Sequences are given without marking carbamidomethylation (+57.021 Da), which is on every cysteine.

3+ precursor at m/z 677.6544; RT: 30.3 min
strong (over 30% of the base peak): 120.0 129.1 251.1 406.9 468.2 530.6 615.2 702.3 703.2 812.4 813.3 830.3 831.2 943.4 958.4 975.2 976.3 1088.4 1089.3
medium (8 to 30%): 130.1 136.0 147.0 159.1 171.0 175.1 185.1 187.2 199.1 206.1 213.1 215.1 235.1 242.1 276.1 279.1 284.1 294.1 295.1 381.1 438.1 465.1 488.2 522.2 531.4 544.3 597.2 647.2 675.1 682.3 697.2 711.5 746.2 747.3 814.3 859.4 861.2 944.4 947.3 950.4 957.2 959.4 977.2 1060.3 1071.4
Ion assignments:
- immonium F, 120.0
- y1, 147.0
- a2, 251.1
- y2-H2O, 276.1
- b2, 279.1
- y2, 294.1
- y3, 381.1
- y4, 468.2
- b8^2+, 488.2
- y5-H2O, 597.2
- y5, 615.2
- b5, 675.1
- y6, 702.3
- y6 iso1, 703.2
- b6, 746.2
- y13^2+, 747.3
- y14^2+, 813.3
- y7, 830.3
- y7 iso1, 831.2
- b7, 861.2
- y8, 943.4
- y8 iso1, 944.4
- y16^2+, 950.4
- b8, 975.2
- b8 iso1, 976.3
- b9, 1088.4
- b9 iso1, 1089.3
Candidate sequences: {"MFQMHADNILQSFSSFK": 0.99}
Modified residues: none
Molecular formula: C91H135N23O26S2
Monoisotopic mass: 2029.9390 Da
Precursor mass error: +1.2 ppm
Matched intensity: 62%
Source protein: Hpr1 (Hpr1, Q9VNI8)

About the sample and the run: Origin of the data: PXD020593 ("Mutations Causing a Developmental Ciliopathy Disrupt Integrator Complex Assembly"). Organisms in this study: Drosophila melanogaster and Homo sapiens. Sample details: strain: S2. The digesting enzyme was trypsin. Instrument for these spectra: Orbitrap Fusion. MS2 resolution: low (0.5 m/z tolerance).